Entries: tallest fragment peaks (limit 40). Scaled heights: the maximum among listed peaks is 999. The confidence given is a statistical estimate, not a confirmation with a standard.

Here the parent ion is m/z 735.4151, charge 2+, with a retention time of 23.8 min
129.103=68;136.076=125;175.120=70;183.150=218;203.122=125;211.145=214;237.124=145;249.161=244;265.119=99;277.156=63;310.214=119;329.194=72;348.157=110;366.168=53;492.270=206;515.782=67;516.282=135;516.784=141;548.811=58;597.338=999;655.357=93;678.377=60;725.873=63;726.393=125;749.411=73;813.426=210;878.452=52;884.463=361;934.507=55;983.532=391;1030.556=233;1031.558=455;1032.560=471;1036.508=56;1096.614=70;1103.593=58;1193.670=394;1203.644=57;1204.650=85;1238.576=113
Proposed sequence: YIPIVASAHETIR 99%
Modified residues: none
Theoretical neutral mass: 1468.8038 Da
Mass error: +8.0 ppm
Share of listed intensity explained: 58%
Species: Methanococcus maripaludis
Order not fixed by the main ion series: Y1-I2, H9-I12
Fragment ions: y11^2+ 597.338, y11 1193.670, y9 983.532, y8 884.463, a2 249.161, IP-28 internal 183.150, IP internal 211.145, y7 813.426, y9^2+ 492.270, y6 726.393, immonium Y 136.076, PIV internal 310.214, y5 655.357, y10 1096.614, y1 175.120, b2 277.156, y10^2+ 548.811

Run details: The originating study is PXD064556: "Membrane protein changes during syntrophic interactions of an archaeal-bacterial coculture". Species listed for the study: Nitratidesulfovibrio vulgaris str. Hildenborough and Methanococcus maripaludis S2. The sample: material: whole cells; medium: CCMA medium, anaerobic, 37 °C; time: stationary phase. Proteins were subjected to digestion with trypsin. Measured on Orbitrap Exploris 480 (HCD).